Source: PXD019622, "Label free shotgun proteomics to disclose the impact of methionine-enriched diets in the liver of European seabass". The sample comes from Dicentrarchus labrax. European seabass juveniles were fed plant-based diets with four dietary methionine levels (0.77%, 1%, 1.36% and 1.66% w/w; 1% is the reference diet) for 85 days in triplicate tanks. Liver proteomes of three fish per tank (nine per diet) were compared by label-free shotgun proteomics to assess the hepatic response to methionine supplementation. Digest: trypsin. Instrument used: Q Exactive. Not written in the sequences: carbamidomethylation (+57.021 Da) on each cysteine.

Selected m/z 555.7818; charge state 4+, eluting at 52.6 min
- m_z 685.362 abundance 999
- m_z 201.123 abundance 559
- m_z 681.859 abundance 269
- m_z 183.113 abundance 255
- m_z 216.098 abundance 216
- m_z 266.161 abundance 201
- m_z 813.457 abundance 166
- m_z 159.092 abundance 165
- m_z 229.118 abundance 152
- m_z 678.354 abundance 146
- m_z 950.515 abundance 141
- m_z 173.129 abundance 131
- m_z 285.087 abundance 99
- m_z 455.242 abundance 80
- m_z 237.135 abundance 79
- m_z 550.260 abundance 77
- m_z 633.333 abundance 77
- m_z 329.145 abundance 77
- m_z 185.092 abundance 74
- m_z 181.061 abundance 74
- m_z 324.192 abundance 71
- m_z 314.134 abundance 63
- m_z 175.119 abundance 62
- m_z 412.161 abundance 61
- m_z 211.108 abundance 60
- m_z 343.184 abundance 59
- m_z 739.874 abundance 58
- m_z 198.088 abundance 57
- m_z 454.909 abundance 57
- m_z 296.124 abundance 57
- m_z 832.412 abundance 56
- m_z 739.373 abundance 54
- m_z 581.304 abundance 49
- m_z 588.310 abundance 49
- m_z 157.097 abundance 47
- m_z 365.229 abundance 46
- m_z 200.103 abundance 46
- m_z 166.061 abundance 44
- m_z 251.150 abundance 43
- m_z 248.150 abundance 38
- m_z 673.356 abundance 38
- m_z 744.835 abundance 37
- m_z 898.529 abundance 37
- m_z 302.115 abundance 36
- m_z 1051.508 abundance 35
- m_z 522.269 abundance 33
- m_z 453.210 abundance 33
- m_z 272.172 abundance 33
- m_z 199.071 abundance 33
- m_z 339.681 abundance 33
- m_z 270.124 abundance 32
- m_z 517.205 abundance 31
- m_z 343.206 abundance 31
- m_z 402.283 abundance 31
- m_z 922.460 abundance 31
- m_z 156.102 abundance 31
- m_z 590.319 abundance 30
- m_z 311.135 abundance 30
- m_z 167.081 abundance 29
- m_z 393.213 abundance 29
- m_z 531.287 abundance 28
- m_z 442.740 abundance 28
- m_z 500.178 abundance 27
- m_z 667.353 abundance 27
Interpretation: EVLSQWDPSEVHKPGSTAPR
Assignment confidence: high, 99%
Runners-up: none found
Modifications: none; Molecular formula: C97H150N28O32; Monoisotopic mass: 2219.0971 Da; Intensity explained: 76%; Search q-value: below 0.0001; Protein's organism: Dicentrarchus labrax
Fragment ions: 175.119 y1 | 272.172 y2 | 343.206 y3 | 531.287 y5 | 588.310 y6 | 685.362 y7 | 343.184 y7++ | 813.457 y8 | 950.515 y9 | 633.333 y12++ | 681.859 y13++ | 454.909 y13+++ | 739.373 y14++ | 832.412 y15++ | 229.118 b2 | 667.353 y7-H2O | 581.304 y11-NH3++ | 211.108 b2-H2O | 324.192 b3-H2O | 201.123 a2 | 157.097 int(PS-CO) | 167.081 int(PS-H2O) | 185.092 int(PS) | 198.088 int(SQ-H2O) | 216.098 int(SQ) | 237.135 int(VH) | 266.161 int(HK) | 296.124 int(PSE-H2O) | 302.115 int(WD) | 314.134 int(PSE) | 365.229 int(VHK) | 453.210 int(SEVH) | 517.205 int(SQWD) | 550.260 int(PSEVH) | 678.354 int(PSEVHK) | 159.092 imm. W | 455.242 y13+++ isotope | 739.874 y14++ isotope